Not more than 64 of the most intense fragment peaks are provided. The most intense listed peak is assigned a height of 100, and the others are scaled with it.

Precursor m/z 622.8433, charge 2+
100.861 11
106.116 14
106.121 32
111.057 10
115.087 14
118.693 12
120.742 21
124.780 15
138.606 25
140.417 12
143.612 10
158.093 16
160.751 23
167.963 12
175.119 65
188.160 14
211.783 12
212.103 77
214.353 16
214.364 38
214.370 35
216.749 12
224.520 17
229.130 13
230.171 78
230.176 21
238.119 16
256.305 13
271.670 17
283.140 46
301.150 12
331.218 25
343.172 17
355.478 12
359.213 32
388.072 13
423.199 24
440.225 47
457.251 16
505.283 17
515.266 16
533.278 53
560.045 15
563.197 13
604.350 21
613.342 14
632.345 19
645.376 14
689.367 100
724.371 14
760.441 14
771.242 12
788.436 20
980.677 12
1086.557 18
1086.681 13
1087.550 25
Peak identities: y1 at 175.119; y4 at 457.251; y6 at 613.342; b1 at 359.213; b3 at 533.278; b4 at 632.345; b5 at 689.367; b6 at 788.436; y1-17 at 158.093; y2-17 at 229.130; y3-17 at 343.172; y4-17 at 440.225; b3-18 at 515.266; a1 at 331.218; a3 at 505.283; a4 at 604.350; a6 at 760.441; internal-PNA at 283.140; tag ion at 230.171
Sequences that fit: {"[+229.1629]-ESSVGVPNAR": "very high"}
Matched intensity: 48% | Cleavages seen: 6 of 9 | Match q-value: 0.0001 | Residues the ladder does not order: P7-A9

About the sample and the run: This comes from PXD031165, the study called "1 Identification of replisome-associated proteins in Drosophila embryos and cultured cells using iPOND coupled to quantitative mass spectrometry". Sample from Drosophila melanogaster. The sample: material: whole embryos; time: 3-5 h after egg laying (post-MZT); extract: iPOND streptavidin pull-down of EdU-labelled nascent chromatin; multiplexed conditions: EdU pulse and thymidine chase replicates. The peptides result from digestion with trypsin. Method used for fragmentation: HCD.